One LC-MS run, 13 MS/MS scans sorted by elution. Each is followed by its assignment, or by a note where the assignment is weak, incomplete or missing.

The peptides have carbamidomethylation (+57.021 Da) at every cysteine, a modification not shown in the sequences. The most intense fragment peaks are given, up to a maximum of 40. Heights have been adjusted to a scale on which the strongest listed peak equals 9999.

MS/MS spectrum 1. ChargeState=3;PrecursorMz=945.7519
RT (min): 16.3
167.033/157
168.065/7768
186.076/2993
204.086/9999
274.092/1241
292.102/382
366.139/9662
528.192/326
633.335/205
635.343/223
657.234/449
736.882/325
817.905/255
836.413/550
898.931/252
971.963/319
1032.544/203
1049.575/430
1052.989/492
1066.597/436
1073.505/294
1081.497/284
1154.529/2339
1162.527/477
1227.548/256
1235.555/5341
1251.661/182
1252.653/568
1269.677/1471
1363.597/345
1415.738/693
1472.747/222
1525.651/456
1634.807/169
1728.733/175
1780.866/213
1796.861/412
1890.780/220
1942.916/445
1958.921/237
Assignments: nothing assigned
Top candidate: not identified

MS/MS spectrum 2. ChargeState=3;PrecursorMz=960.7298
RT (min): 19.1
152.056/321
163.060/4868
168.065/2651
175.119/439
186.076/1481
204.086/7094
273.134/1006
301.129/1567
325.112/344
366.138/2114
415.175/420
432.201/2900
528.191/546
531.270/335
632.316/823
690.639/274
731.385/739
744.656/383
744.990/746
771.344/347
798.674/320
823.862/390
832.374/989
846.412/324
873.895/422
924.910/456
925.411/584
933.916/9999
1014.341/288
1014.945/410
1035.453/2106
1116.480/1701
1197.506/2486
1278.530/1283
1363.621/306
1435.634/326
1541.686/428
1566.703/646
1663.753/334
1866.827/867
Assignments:
175.119  y1 +R
432.201  y3 +PC
531.270  y4 +V
632.316  y5 +T
731.385  y6 +V
846.412  y7 +D
1363.621  y12
301.129  b2 +HY
415.175  y3-NH3
273.134  a2
168.065  oxonium HexNAc-2H2O
186.076  oxonium HexNAc-H2O
204.086  oxonium HexNAc
366.138  oxonium HexHexNAc
528.191  oxonium Hex2HexNAc
690.639  Y2³⁺
744.656  Y3³⁺
798.674  Y4³⁺
832.374  Y0²⁺
933.916  Y1²⁺
1035.453  Y2²⁺
1197.506  Y4²⁺
1278.530  Y5²⁺
1663.753  Y0
1866.827  Y1
744.990  Y3³⁺ M+1
Top candidate: HYTN[Glycan:HexNAc2Hex5]SSQDVTVPCR (confidence 0.90)
Chemical formula: C114H182N24O60S
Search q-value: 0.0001
Residues whose order the peaks leave open: H1-Y2, T3-Q7, P12-C13

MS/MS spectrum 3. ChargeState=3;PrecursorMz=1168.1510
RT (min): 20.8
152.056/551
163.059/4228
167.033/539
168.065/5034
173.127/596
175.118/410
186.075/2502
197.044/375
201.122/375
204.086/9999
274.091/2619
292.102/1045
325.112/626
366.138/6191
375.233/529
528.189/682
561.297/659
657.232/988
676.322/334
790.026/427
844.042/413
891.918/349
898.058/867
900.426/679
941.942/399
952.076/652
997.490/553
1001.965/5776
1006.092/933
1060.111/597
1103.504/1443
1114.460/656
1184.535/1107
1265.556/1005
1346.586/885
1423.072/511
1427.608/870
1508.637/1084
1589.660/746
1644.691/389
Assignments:
175.118  y1 +R
375.233  y3 +TV
561.297  y5 +AD
676.322  y6 +D
201.122  b2 +SL
173.127  a2
168.065  oxonium HexNAc-2H2O
186.075  oxonium HexNAc-H2O
204.086  oxonium HexNAc
366.138  oxonium HexHexNAc
528.189  oxonium Hex2HexNAc
790.026  Y3³⁺
844.042  Y4³⁺
898.058  Y5³⁺
900.426  Y0²⁺
1001.965  Y1²⁺
1103.504  Y2²⁺
1184.535  Y3²⁺
1265.556  Y4²⁺
1346.586  Y5²⁺
Top candidate: SLEAQGNSSHLDADTVR with an N-glycan of about 1703 Da, composition not settled (confidence 0.90)

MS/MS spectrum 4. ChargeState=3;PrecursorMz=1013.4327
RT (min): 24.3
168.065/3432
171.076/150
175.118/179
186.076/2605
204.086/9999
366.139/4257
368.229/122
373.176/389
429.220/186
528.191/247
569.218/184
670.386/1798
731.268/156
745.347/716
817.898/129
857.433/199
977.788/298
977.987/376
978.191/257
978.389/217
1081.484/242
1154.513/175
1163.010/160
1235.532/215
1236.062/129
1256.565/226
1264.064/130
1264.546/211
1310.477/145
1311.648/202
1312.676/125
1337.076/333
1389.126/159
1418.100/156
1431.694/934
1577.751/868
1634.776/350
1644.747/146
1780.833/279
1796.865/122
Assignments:
175.118  y1 +R
670.386  y6
368.229  y3-NH3
168.065  oxonium HexNAc-2H2O
186.076  oxonium HexNAc-H2O
204.086  oxonium HexNAc
366.139  oxonium HexHexNAc
528.191  oxonium Hex2HexNAc
817.898  Y2²⁺
1431.694  Y1
1577.751  Y1+Fuc
1634.776  Y2
1780.833  Y2+Fuc
Top candidate: EN[Glycan:HexNAc5Hex4Fuc1]ISDPTSPLR (confidence 0.90)
Chemical formula: C121H200N20O69
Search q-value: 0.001
Residues whose order the peaks leave open: E1-D5, P6-L10

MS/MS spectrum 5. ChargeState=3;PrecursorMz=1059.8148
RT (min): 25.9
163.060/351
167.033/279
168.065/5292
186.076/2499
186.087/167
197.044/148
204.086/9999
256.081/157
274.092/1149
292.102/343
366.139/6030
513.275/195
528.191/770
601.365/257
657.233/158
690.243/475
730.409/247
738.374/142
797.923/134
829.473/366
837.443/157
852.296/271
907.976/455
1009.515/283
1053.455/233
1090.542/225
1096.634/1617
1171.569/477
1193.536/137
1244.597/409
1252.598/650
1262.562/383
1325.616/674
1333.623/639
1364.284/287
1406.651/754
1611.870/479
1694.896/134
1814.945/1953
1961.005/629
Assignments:
601.365  y6
730.409  y7 +E
829.473  y8 +V
1096.634  y11 +PGI
186.087  b2 +AN
168.065  oxonium HexNAc-2H2O
186.076  oxonium HexNAc-H2O
204.086  oxonium HexNAc
366.139  oxonium HexHexNAc
528.191  oxonium Hex2HexNAc
907.976  Y1²⁺
1009.515  Y2²⁺
1090.542  Y3²⁺
1171.569  Y4²⁺
1252.598  Y5²⁺
1611.870  Y0
1814.945  Y1
1961.005  Y1+Fuc
Top candidate: ANTTQPGIVEGGQVLK carrying about 1566 Da of N-glycan of unsettled composition (confidence 0.90)

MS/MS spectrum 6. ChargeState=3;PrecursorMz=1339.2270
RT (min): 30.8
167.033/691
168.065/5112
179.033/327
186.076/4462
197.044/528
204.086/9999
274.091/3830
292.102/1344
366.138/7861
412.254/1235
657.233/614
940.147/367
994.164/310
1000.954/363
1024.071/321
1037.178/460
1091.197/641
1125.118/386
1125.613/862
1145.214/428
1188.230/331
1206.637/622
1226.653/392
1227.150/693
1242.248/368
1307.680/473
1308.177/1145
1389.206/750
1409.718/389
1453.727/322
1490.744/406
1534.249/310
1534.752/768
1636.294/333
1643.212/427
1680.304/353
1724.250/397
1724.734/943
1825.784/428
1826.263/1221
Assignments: nothing assigned
Top candidate: not identified

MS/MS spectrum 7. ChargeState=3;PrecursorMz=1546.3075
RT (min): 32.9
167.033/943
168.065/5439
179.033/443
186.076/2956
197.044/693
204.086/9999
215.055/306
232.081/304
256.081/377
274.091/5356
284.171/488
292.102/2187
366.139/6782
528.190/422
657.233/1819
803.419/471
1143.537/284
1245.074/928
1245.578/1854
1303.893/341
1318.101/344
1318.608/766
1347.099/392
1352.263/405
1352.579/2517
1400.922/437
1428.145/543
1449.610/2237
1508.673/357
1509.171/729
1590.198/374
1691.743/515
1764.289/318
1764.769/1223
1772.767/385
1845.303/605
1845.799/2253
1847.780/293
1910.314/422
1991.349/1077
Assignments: nothing assigned
Top candidate: no reliable match

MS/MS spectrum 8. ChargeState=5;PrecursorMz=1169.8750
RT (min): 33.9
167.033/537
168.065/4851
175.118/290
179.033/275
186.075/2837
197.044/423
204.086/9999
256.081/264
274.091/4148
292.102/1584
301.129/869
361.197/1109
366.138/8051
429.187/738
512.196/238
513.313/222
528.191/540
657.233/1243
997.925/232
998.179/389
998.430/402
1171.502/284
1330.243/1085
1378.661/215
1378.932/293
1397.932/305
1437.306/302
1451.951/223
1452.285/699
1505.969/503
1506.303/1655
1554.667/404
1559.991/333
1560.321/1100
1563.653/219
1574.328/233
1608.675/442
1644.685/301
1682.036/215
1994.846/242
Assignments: nothing assigned
Top candidate: no reliable match

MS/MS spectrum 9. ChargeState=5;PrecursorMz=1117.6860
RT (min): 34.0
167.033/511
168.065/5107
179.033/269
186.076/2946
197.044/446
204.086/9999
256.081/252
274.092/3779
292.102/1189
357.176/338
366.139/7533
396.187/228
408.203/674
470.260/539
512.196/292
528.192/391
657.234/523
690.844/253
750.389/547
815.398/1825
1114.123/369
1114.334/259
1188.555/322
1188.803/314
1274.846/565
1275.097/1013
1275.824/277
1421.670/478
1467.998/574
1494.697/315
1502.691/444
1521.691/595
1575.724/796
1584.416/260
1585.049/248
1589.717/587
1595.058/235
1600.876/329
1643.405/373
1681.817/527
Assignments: nothing assigned
Top candidate: none found

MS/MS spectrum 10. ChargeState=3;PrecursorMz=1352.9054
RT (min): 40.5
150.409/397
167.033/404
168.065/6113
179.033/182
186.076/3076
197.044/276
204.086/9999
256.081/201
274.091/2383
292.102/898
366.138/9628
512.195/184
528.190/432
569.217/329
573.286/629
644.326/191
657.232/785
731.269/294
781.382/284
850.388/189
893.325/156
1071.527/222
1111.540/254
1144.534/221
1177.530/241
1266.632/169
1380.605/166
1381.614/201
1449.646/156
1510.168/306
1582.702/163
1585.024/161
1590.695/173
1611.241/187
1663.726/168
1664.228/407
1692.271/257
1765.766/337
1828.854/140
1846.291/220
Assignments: nothing assigned
Top candidate: not identified

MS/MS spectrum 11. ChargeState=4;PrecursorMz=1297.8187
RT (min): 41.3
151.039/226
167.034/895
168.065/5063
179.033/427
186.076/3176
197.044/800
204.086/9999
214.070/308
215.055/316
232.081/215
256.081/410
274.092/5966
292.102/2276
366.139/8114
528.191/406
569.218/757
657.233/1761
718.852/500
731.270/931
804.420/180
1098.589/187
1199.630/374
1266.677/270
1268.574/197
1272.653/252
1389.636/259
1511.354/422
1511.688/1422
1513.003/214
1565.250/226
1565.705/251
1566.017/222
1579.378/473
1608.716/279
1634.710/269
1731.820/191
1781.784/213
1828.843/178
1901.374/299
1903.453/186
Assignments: nothing assigned
Top candidate: no reliable match

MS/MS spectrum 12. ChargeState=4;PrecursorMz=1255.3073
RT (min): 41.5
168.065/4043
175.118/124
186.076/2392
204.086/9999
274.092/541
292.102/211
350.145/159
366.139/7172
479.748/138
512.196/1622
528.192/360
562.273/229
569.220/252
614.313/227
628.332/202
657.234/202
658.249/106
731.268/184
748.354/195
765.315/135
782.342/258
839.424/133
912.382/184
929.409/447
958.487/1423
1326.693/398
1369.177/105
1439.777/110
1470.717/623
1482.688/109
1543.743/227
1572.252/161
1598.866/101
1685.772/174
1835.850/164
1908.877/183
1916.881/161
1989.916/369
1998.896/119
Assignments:
175.118  y1 +R
562.273  y5
748.354  y6 +W
958.487  y8 +PI
479.748  y8²⁺
628.332  y11²⁺ +PSI
1326.693  y12 +A
1439.777  y13 +L
782.342  b7
929.409  b8 +F
1482.688  b14
765.315  b7-NH3
912.382  b8-NH3
168.065  oxonium HexNAc-2H2O
186.076  oxonium HexNAc-H2O
204.086  oxonium HexNAc
366.139  oxonium HexHexNAc
512.196  oxonium HexHexNAcFuc
528.192  oxonium Hex2HexNAc
1369.177  Y0²⁺
1470.717  Y1²⁺
1543.743  Y1+Fuc²⁺
1572.252  Y2²⁺
Top candidate: NPNNDQVFPNGTLAPSIPIWGGSWR with an N-glycan of about 2280 Da, composition not settled, taking the precursor as the M+1 isotope peak (confidence 0.90)

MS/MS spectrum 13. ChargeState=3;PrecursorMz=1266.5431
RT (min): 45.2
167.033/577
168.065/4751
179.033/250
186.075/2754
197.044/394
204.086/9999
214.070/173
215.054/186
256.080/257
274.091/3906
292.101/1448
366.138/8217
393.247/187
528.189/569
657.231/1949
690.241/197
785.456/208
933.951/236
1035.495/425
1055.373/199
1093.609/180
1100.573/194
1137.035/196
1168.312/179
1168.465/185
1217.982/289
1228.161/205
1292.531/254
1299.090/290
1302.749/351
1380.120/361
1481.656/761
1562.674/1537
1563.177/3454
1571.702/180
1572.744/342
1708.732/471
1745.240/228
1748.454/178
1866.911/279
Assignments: nothing assigned
Top candidate: unassigned

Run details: Proteins digested either in solution (ISD) or by protein aggregation capture (PAC); optional plasma pretreatments coded SMSC and RPR; LC-MS/MS proteomics. Peptides were produced with trypsin as the protease. MS/MS fragmentation: HCD.